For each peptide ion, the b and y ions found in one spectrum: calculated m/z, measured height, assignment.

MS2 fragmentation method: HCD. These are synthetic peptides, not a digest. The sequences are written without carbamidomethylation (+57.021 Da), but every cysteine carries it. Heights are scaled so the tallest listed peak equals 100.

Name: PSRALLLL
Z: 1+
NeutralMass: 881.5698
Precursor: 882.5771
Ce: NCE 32
masses: [185.092,245.186,341.193,412.230,525.314,638.398,698.492,751.482,785.524]
heights: [9,12,76,32,29,56,21,100,17]
assignment: ["b2","y2","b3","b4","b5","b6","y6","b7","y7"]

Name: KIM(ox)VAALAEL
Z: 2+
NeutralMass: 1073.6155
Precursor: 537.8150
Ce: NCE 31
masses: [132.102,261.145,280.167,315.686,332.182,372.228,488.290,559.327,630.364,743.448,814.486,943.528]
heights: [56,11,4,5,4,8,7,14,77,100,79,33]
assignment: ["y1","y2","b5++","b6++","y3","b7++","b4","b5","b6","b7","b8","b9"]

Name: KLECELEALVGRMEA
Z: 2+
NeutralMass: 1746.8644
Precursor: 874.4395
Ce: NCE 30
masses: [219.098,242.186,350.138,371.229,506.239,531.260,563.261,660.302,662.329,699.874,765.394,773.386,775.413,829.916,846.450,902.429,973.466,975.493,1086.550,1088.577,1185.618,1217.620,1377.650,1506.693,1619.777]
heights: [2,25,5,34,8,11,100,20,55,27,19,28,47,53,77,22,18,66,21,50,23,25,30,20,2]
assignment: ["y2","b2","y3","b3","y4","b4","y5","b5","y6","b12++","b13++","b6","y7","b14++","y8","b7","b8","y9","b9","y10","b10","y11","y12","y13","y14"]

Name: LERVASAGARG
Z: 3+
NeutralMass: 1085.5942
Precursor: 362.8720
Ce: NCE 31
masses: [180.603,200.121,216.122,232.140,249.655,285.174,303.178,360.199,399.235,422.741,431.236,487.262,498.303,518.268,569.341,589.305,656.373,688.374]
heights: [1,3,2,3,2,3,9,81,17,30,37,100,9,39,15,10,12,7]
assignment: ["y4++","b3++","y5++","y2","b4++","b5++","y3","y4","b3","y9++","y5","y10++","b4","y6","b5","y7","b6","y8"]

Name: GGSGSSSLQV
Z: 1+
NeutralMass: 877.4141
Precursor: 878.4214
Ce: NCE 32
masses: [202.082,246.145,259.104,346.136,359.229,433.168,520.200,633.284,761.342]
heights: [13,100,21,61,18,34,43,36,36]
assignment: ["b3","y2","b4","b5","y3","b6","b7","b8","b9"]

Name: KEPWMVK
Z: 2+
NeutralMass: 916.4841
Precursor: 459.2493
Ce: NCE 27
masses: [147.113,246.181,258.145,330.681,377.222,541.277,563.301,660.354,672.317,771.386,789.396]
heights: [18,6,7,8,7,1,4,100,7,16,20]
assignment: ["y1","y2","b2","y5++","y3","b4","y4","y5","b5","b6","y6"]

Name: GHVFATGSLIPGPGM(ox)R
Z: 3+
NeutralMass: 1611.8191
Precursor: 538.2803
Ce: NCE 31
masses: [175.119,195.088,238.618,294.156,315.655,372.197,379.185,441.224,476.229,512.262,533.250,613.309,630.303,670.331,743.387,757.363,870.447,983.531]
heights: [5,7,5,10,62,1,3,4,11,8,14,7,100,6,1,27,26,6]
assignment: ["y1","b2","y4++","b3","y6++","y7++","b8++","b4","y4","b5","y5","b6","y6","b7","y7","b8","b9","b10"]

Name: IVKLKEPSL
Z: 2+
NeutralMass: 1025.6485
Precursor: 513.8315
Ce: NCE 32
masses: [132.102,213.160,219.134,316.187,341.255,404.768,407.755,445.229,448.284,454.339,457.289,573.324,582.434,686.408,711.476,814.503,895.561,913.572]
heights: [13,23,15,42,3,2,50,8,7,8,48,26,3,46,8,100,4,19]
assignment: ["y1","b2","y2","y3","b3","b7++","y7++","y4","b8++","b4","y8++","y5","b5","y6","b6","y7","b8","y8"]

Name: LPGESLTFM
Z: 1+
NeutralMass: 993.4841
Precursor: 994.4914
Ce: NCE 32
masses: [211.144,268.166,297.127,397.208,398.174,484.240,597.324,698.372,845.440,881.407]
heights: [24,13,25,62,11,100,31,32,16,71]
assignment: ["b2","b3","y2","b4","y3","b5","b6","b7","b8","y8"]

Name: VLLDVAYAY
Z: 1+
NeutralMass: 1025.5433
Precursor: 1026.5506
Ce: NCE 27
masses: [182.081,213.160,253.118,326.244,416.182,441.271,487.219,540.339,611.376,774.440,845.477]
heights: [2,29,9,10,7,100,4,36,71,32,16]
assignment: ["y1","b2","y2","b3","y3","b4","y4","b5","b6","b7","b8"]

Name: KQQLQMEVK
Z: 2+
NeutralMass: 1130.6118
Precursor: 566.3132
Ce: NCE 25
masses: [147.113,246.181,257.161,375.224,379.205,385.219,443.726,493.260,498.303,502.266,506.264,626.362,634.323,747.407,757.403,875.466,886.445,985.514,1003.524]
heights: [48,90,15,11,5,9,11,32,9,30,23,10,19,26,12,80,85,53,100]
assignment: ["y1","y2","b2","y3","b6++","b3","b7++","b8++","b4","y8++","y4","b5","y5","y6","b6","y7","b7","b8","y8"]